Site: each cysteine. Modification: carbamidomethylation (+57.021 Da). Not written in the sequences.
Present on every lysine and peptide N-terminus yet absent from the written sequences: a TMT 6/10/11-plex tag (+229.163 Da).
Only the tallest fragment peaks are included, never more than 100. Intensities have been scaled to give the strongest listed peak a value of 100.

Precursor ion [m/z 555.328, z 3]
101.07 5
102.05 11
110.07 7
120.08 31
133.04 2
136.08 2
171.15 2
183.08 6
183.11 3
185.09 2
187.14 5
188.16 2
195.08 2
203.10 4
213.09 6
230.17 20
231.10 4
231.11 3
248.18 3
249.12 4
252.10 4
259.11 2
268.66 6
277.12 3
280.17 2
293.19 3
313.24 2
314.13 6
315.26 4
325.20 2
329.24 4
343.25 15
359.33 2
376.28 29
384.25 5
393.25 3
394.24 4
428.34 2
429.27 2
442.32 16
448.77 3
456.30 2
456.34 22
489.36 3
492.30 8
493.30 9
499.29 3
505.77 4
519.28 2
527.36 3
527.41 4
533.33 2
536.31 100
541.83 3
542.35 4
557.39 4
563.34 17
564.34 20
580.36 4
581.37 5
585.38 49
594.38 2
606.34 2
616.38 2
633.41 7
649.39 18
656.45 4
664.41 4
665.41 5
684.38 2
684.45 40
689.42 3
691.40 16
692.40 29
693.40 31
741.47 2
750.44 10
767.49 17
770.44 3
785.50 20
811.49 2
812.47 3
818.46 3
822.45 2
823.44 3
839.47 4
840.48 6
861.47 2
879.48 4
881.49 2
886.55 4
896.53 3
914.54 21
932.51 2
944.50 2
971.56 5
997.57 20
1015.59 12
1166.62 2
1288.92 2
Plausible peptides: {"LIEVTETICK": 0.99}
Modifications: only the fixed ones
Molecular formula: C68[13C]8H132N14[15N]2O22S
Calculated mass: 1662.9632 Da
Intensity explained: 55%
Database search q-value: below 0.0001
Protein: Protein canopy homolog 3 (CNPY3, A0ABI8AFZ5)
Location: 100-109
Taxon: Felis catus
Measured neutral mass: 1662.962 Da
Order not fixed by the main ion series: none
Ion assignments: 102.05 -> imm(E) | 133.04 -> imm(C(cam)) | 203.10 -> internal TE-CO | 213.09 -> internal TE-H2O | 230.17 -> intact tag | 231.10 -> internal TE | 268.66 -> y2++ | 315.26 -> a1 | 325.20 -> y3++ | 343.25 -> b1 | 376.28 -> y1 | 428.34 -> a2 | 456.34 -> b2 | 519.28 -> y2-NH3 | 536.31 -> y2 | 557.39 -> a3 | 585.38 -> b3 | 649.39 -> y3 | 656.45 -> a4 | 684.45 -> b4 | 750.44 -> y4 | 767.49 -> b5-H2O | 785.50 -> b5 | 861.47 -> y5-H2O | 879.48 -> y5 | 886.55 -> a6 | 896.53 -> b6-H2O | 914.54 -> b6 | 997.57 -> b7-H2O | 1015.59 -> b7

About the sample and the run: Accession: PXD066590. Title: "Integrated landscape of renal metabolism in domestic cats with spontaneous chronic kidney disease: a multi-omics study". The specimen is from Felis catus. Sample details: material: kidney medulla. The protein sample was treated with trypsin for digestion. Analysis was carried out on Orbitrap Fusion Lumos.